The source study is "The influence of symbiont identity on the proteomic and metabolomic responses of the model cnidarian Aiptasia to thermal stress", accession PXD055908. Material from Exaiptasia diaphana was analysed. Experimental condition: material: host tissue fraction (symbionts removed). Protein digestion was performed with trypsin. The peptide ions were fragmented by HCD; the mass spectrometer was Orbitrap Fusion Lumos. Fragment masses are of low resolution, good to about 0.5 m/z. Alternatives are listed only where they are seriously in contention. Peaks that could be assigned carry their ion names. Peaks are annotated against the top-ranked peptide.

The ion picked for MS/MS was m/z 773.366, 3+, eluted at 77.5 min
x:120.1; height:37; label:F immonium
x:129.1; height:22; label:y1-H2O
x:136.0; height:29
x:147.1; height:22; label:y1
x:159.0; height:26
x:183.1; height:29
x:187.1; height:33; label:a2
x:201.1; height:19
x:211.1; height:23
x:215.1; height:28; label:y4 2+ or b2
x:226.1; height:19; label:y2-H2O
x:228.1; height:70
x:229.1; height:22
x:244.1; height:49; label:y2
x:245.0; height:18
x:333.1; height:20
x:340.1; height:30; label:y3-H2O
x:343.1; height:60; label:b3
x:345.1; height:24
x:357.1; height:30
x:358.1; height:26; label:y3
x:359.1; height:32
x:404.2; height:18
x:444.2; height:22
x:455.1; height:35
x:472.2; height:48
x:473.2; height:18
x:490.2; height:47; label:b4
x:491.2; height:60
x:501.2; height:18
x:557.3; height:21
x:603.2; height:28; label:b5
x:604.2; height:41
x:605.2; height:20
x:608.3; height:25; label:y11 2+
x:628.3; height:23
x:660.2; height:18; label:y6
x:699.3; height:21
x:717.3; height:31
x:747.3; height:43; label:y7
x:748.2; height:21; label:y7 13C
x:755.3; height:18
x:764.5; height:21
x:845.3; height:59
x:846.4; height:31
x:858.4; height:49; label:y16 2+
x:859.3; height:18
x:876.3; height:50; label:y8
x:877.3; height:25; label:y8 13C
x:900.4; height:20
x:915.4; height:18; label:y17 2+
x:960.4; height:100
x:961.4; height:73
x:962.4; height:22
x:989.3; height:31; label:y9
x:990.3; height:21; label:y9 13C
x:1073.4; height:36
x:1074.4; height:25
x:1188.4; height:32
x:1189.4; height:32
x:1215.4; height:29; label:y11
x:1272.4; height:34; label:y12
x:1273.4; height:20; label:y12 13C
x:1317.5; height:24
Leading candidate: DVQFLPSC[Carbamidomethyl]VGPEIESAC[Carbamidomethyl]ANPK
Certainty: firm
Lower-ranked matches: none found
Modifications: carbamidomethylation on C8 and carbamidomethylation on C17; Calculated mass: 2317.0719 Da; Bond coverage: 12 of 20; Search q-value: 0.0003; Neutral mass: 2317.076 Da